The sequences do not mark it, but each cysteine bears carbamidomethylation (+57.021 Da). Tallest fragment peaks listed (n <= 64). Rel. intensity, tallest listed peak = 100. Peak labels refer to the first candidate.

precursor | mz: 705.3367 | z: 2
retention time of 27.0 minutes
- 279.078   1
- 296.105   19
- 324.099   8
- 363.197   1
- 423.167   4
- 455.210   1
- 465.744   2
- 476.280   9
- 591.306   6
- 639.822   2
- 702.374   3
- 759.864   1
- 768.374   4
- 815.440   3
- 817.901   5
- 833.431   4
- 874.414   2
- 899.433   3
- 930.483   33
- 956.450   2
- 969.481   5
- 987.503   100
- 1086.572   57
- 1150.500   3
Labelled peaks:
987.50	y9
1086.57	y10
930.48	y8
296.11	a2
476.28	y4
324.10	b2
591.31	y5
423.17	b3
833.43	y7
465.74	y8^2+
363.20	y3
455.21	internal PEID
Best candidate: CYVGPEIDITSR (prob. 0.99)
Elemental formula: C60H96N16O21S; Precursor error: -4.8 ppm; Explained intensity: 88%; Backbone bonds with an ion: 7 of 11; Neutral mass: 1408.659 Da

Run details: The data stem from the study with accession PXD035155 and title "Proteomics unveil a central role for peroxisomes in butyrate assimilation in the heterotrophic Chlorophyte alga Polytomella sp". Taxonomy: Polytomella sp. SAG 198.80. The sample: strain: SAG 198.80; material: cells; medium: HAP medium with acetate (1 gC/L); time: exponential growth phase. Proteolysis: trypsin. Data were collected on Q Exactive HF.